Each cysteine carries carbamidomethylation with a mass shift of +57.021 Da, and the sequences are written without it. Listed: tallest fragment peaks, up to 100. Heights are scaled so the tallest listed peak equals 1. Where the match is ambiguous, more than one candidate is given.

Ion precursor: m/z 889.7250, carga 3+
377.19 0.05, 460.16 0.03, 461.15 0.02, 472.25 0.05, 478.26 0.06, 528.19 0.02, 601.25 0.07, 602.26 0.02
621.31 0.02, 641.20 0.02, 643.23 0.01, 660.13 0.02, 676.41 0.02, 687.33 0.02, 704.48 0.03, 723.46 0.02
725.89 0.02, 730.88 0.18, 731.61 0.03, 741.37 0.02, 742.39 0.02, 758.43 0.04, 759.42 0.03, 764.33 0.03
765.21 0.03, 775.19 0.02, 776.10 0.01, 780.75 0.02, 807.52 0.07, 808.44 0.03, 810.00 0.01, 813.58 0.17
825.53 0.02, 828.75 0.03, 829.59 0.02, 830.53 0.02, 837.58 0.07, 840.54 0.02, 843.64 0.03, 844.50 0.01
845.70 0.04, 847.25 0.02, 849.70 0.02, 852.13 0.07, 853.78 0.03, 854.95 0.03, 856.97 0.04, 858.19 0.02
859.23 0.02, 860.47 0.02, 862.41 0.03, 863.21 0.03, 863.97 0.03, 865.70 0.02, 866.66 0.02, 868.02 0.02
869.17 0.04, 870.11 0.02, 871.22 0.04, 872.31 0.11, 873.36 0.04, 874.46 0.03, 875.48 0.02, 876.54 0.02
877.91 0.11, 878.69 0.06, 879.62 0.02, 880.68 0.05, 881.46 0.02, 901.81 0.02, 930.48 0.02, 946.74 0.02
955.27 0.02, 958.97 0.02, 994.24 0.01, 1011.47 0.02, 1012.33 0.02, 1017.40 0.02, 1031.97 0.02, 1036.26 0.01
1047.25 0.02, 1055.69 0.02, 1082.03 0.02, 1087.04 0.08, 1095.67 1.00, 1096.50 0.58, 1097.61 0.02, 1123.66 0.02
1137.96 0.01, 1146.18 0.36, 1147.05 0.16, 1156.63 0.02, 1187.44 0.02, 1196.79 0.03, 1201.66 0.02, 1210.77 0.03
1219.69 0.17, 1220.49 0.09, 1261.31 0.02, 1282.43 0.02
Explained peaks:
y10^2: 704.48
y15^2: 1011.47
y17^2: 1095.67
y17^3: 730.88
y18^2: 1146.18
y19^2: 1219.69
y19^3: 813.58
b3: 377.19
b4: 478.26
b14^2: 837.58
b16^2: 958.97
b19^2: 1196.79
b20^2: 1261.31
y6-H2O: 862.41
Best candidate: NDFTPAEEEQVRKENEWCEEK 99%
Intensity explained: 42%
Cleavages seen: 9 of 20
Observed mass: 2666.153 Da
Order not shown by the fragments: N1-D2, P5-A6, E7-V11, R12-E14, N15-E16, W17-E19

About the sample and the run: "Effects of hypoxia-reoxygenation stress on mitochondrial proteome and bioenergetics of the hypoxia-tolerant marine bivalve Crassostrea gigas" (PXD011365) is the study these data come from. In terms of species, the sample is from Magallana gigas. Protein cleavage by trypsin. Fragment tolerance: 0.5 m/z.